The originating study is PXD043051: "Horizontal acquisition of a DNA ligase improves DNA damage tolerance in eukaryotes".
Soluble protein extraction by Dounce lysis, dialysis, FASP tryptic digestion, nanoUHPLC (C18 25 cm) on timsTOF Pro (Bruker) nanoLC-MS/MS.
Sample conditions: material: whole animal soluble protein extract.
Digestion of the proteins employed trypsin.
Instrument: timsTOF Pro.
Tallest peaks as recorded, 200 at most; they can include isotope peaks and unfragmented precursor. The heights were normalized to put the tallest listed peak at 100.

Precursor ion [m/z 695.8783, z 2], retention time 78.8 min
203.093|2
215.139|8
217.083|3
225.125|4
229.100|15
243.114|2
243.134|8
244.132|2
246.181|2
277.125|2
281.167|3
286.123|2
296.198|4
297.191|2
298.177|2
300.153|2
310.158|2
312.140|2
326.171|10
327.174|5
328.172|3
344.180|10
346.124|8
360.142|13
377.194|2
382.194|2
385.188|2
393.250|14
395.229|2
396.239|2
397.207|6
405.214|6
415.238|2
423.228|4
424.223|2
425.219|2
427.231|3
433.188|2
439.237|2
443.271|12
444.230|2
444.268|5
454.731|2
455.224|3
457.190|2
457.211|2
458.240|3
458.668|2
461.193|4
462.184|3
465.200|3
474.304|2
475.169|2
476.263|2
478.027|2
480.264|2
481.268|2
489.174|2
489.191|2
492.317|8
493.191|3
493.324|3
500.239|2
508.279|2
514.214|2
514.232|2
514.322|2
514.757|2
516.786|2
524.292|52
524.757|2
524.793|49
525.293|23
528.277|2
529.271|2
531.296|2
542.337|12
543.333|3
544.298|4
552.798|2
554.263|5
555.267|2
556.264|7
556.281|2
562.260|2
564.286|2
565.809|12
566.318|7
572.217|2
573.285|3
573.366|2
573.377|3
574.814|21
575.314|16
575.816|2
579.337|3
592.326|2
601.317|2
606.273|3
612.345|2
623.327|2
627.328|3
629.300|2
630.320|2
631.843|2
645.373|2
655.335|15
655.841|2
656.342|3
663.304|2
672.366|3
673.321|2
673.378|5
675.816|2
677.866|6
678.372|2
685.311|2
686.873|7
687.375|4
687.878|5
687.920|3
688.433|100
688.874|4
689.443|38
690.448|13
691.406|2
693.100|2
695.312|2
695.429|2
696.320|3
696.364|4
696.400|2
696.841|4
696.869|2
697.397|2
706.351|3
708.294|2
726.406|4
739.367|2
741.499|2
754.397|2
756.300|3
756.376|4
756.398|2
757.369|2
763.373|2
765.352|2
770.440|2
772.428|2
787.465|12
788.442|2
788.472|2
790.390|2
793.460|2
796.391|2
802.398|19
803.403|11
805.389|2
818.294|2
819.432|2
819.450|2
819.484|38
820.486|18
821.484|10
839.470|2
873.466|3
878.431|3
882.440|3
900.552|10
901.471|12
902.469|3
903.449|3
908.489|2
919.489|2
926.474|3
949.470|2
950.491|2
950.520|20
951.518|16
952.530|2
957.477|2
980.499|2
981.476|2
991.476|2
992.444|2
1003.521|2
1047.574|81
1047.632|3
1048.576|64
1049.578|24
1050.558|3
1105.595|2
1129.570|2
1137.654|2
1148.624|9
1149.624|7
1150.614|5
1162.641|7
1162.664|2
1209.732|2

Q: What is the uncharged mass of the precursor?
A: From (m/z − 1.00728) × 2 we get 1389.742 Da.

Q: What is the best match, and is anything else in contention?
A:
- ELTPMMPVVFVK (confident, 99%)

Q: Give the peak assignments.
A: 246.18 is y2, 393.25 is y3, 492.32 is y4, 688.43 is y6, 819.48 is y7, 950.52 is y8, 1047.57 is y9, 524.29 is y9^2, 1148.62 is y10, 574.81 is y10^2, 243.13 is b2, 344.18 is b3, 474.30 is y4-18, 565.81 is y10-18^2, 225.13 is b2-18, 326.17 is b3-18, 423.23 is b4-18, 554.26 is b5-18, 685.31 is b6-18, 980.50 is b9-18, 215.14 is a2, 686.87 is prec-18^2, 229.10 is PM internal, 296.20 is PVV internal, 328.17 is MPV internal, 360.14 is PMM internal, 461.19 is TPMM internal, 542.34 is PVVFV internal, 556.26 is PMMPV internal, 655.34 is PMMPVV internal, 493.32 is y4 13C, 524.79 is y9^2 13C, 525.29 is y9^2 13C2, 555.27 is b5-18 13C, 575.31 is y10^2 13C, 575.82 is y10^2 13C2, 656.34 is PMMPVV internal 13C, 687.38 is prec-18^2 13C, 687.88 is prec-18^2 13C2, 820.49 is y7 13C, 821.48 is y7 13C2, 951.52 is y8 13C, 952.53 is y8 13C2, 1048.58 is y9 13C, 1049.58 is y9 13C2, 1149.62 is y10 13C

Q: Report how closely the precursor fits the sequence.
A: m/z (calc) = 695.8773; error = +1.5 ppm.

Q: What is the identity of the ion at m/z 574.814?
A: That's y10^2 at m/z 574.814, in other words the last 10 residues (TPMMPVVFVK), charge 2+.

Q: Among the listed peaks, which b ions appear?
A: b2 and b3.